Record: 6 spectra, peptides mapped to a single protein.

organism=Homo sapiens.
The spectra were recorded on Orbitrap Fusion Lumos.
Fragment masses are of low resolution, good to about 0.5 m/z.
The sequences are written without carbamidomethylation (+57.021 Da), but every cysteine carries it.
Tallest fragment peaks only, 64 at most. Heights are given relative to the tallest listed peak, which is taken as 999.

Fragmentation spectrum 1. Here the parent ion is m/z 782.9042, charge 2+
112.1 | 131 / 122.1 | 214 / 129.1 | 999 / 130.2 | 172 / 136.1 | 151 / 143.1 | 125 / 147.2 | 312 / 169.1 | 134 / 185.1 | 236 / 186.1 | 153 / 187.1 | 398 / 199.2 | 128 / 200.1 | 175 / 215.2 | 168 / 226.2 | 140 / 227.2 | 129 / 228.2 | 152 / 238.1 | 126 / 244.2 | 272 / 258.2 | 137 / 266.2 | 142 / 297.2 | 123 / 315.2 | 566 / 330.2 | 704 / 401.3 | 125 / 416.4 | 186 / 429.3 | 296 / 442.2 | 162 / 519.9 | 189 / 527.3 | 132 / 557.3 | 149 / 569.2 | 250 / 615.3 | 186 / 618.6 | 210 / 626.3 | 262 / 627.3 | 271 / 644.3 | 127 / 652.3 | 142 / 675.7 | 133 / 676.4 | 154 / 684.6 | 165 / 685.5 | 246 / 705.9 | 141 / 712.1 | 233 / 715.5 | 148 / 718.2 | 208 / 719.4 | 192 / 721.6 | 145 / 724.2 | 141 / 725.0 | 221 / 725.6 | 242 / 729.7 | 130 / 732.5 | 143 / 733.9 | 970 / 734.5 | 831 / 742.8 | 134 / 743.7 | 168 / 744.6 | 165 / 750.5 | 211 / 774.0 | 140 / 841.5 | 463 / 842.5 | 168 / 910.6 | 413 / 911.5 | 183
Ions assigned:
y1 147.2
y3 315.2
y4 416.4
y6 615.3
y8 841.5
y11(2+) 618.6
y13(2+) 732.5
b2 215.2
b3 330.2
b4 429.3
b5 557.3
y1-H2O 129.1
y2-H2O 200.1
y3-H2O 297.2
y5-NH3 527.3
y9-H3PO4 910.6
a2 187.1
a4 401.3
parent-H3PO4(2+) 733.9
parent-H2O(2+) 774.0
y8 M+1 842.5
y9-H3PO4 M+1 911.5
Candidate: TLDVKS(ph)PEAKTPAK
Chance of being right: 99%

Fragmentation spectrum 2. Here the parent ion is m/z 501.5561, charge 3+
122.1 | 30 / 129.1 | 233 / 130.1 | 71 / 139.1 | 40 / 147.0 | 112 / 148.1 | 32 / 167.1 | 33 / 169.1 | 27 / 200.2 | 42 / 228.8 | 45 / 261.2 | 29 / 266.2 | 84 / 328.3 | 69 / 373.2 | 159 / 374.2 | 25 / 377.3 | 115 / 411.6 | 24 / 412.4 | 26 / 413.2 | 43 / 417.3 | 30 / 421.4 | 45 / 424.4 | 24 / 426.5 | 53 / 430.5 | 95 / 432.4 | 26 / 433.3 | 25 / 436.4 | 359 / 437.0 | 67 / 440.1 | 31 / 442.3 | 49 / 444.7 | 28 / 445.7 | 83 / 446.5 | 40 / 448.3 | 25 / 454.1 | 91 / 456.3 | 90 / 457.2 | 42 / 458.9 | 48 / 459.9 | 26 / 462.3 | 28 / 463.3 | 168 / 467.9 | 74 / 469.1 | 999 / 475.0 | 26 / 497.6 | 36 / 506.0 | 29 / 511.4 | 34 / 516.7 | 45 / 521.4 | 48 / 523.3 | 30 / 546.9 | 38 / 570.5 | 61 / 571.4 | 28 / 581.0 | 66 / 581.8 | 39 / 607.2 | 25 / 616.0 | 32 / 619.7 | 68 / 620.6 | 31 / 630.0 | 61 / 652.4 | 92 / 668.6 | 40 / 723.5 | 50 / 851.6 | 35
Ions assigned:
y1 147.0
y3 373.2
y6(2+) 377.3
y1-H2O 129.1
y4-H3PO4 456.3
b2-H3PO4 167.1
b3-H3PO4 266.2
b5-H3PO4 523.3
b6-H3PO4 652.4
b8-H3PO4(2+) 426.5
b9-H3PO4(2+) 516.7
b11-H3PO4(2+) 630.0
parent-H3PO4(3+) 469.1
y3 M+1 374.2
Candidate: S(ph)PVKEEAKT(ph)PEK
Chance of being right: 99%

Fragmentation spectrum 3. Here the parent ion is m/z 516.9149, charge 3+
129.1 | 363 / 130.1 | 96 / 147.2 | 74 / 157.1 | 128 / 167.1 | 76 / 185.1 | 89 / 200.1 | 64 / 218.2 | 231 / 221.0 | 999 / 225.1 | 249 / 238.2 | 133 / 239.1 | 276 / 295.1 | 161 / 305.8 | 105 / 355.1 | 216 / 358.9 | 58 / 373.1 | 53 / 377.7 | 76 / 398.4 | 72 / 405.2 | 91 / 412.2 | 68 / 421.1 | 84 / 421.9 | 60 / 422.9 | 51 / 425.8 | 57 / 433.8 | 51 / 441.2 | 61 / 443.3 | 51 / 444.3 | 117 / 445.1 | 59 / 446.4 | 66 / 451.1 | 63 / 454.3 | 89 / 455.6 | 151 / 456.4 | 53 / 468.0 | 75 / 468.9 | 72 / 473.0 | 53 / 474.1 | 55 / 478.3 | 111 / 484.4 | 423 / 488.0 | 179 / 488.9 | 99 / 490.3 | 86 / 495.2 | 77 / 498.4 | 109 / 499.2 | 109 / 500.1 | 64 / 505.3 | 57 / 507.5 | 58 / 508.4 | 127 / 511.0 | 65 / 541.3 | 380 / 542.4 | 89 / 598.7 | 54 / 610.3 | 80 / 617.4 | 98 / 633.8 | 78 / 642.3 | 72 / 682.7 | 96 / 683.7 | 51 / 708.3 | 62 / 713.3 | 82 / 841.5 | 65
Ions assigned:
y1 147.2
y2 218.2
y4 444.3
y5 541.3
y6 708.3
y8(2+) 454.3
y13(3+) 488.0
b2 185.1
b6 642.3
b7 713.3
b8 841.5
b8(2+) 421.1
y1-H2O 129.1
y6-H3PO4 610.3
y6-H3PO4(2+) 305.8
y8-H3PO4(2+) 405.2
y12-H3PO4(2+) 633.8
b2-H2O 167.1
b3-H2O 238.2
b5-H2O 495.2
b12-H3PO4(2+) 617.4
a2 157.1
y12(2+) or y13-H3PO4(2+) 682.7
parent-H3PO4(3+) 484.4
y5 M+1 542.4
Candidate: SPAKEEAKS(ph)PPEAK
Chance of being right: 99%

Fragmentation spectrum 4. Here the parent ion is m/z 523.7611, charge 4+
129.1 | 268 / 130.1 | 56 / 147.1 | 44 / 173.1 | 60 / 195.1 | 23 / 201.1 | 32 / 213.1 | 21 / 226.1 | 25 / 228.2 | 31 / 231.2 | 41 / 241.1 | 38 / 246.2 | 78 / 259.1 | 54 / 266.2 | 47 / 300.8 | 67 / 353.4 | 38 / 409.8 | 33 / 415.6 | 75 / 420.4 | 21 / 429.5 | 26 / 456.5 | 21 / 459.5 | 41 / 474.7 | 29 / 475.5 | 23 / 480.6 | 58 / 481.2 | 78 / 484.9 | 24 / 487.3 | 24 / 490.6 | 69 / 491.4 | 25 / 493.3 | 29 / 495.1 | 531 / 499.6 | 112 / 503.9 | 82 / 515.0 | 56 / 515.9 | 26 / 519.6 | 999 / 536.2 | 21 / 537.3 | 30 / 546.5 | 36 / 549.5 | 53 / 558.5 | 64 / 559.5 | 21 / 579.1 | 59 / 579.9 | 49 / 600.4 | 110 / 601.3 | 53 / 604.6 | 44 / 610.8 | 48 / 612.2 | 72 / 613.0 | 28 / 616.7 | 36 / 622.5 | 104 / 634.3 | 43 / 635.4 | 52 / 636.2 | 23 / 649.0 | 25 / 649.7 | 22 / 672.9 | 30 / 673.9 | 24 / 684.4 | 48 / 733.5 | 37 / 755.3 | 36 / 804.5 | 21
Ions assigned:
y1 147.1
y2 246.2
y5 600.4
y10(2+) 622.5
b2 259.1
y1-H2O 129.1
y13-H3PO4(3+) 503.9
parent-H3PO4(4+) 499.6
parent-H2O(4+) 519.6
y5 M+1 601.3
Candidate: EEVKS(ph)PVKEEEKPQEVK
Chance of being right: 99%

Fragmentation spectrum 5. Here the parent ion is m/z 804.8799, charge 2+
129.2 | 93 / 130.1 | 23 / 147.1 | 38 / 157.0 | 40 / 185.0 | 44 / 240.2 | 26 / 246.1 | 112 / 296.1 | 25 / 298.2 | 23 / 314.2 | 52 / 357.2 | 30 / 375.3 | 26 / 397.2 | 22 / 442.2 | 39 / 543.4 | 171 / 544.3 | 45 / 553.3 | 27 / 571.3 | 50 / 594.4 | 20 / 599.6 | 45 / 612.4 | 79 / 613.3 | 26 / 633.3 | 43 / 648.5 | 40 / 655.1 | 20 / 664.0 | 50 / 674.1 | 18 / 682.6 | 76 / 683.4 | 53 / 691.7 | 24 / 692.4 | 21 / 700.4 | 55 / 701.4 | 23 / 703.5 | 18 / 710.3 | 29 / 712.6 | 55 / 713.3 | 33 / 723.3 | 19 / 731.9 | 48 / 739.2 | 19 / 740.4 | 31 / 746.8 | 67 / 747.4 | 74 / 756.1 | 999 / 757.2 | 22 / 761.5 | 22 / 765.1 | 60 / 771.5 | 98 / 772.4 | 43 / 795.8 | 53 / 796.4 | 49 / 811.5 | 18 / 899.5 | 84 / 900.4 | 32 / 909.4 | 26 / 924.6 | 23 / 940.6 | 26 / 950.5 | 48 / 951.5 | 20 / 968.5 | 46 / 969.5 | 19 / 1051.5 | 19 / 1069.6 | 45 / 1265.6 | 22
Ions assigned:
y1 147.1
y2 246.1
y3 375.3
y5 543.4
y6 710.3
y8 909.4
y11(2+) 648.5
y13(2+) 761.5
b2 185.0
b3 314.2
b4 442.2
b5 571.3
b6 700.4
b7 771.5
b8 899.5
y1-H2O 129.2
y3-H2O 357.2
y6-H3PO4 612.4
y6-H2O 692.4
y7-H3PO4 740.4
y8-H3PO4 811.5
y9-H3PO4 940.6
y10-H3PO4 1069.6
y12-H3PO4(2+) 664.0
b3-H2O 296.1
b5-H2O 553.3
b9-H3PO4 968.5
b12-H3PO4 1265.6
b12-H3PO4(2+) 633.3
a2 157.0
parent-H3PO4(2+) 756.1
y5 M+1 544.3
y6-H3PO4 M+1 613.3
b6 M+1 701.4
b7 M+1 772.4
b8 M+1 900.4
b9-H3PO4 M+1 969.5
Candidate: SPEKEEAKS(ph)PAEVK
Chance of being right: 99%

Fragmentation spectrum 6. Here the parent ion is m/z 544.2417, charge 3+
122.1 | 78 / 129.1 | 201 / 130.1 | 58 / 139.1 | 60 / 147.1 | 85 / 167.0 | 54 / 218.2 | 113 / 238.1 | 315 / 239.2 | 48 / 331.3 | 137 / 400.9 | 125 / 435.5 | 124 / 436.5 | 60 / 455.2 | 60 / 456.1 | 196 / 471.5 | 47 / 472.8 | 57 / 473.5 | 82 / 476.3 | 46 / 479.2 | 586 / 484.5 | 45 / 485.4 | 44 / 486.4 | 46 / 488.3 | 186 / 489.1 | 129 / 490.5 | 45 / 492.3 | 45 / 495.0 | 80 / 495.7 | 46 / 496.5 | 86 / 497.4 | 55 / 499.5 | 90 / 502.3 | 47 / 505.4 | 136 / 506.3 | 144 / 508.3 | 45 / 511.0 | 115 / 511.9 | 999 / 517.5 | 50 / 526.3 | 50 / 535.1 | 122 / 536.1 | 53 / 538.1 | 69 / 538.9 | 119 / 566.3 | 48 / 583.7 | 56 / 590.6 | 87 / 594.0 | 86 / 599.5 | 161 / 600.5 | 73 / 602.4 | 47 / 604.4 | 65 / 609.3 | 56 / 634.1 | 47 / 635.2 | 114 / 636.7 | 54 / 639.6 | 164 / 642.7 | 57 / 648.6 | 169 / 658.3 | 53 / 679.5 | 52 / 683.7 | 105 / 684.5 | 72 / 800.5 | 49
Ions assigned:
y1 147.1
y2 218.2
y4 476.3
y5 604.4
y7 800.5
y7(2+) 400.9
y11(2+) 648.6
y1-H2O 129.1
y8-H3PO4(2+) 435.5
y9-H3PO4(2+) 499.5
y10-H3PO4(2+) 535.1
y11-H3PO4(2+) 599.5
b2-H3PO4 167.0
b3-H3PO4 238.1
b6-H3PO4 566.3
b9-H2O(2+) 505.4
b11-H3PO4(2+) 594.0
b12-H3PO4(2+) 658.3
y12(2+) or y13-H3PO4(2+) 683.7
parent-H3PO4(3+) 511.9
Candidate: S(ph)PAEAKS(ph)PVKEEAK
Chance of being right: 99%

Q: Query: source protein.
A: Neurofilament heavy polypeptide (NEFH, P12036).

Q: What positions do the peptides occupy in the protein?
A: SPEKEEAKSPAEVK (532-545), SPAKEEAKSPPEAK (552-565), SPAEAKSPVKEEAK (614-627), SPVKEEAKTPEK (724-735), TLDVKSPEAKTPAK (758-771), EEVKSPVKEEEKPQEVK (818-834).

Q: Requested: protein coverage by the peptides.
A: 8%, that is 85 of 1020 residues.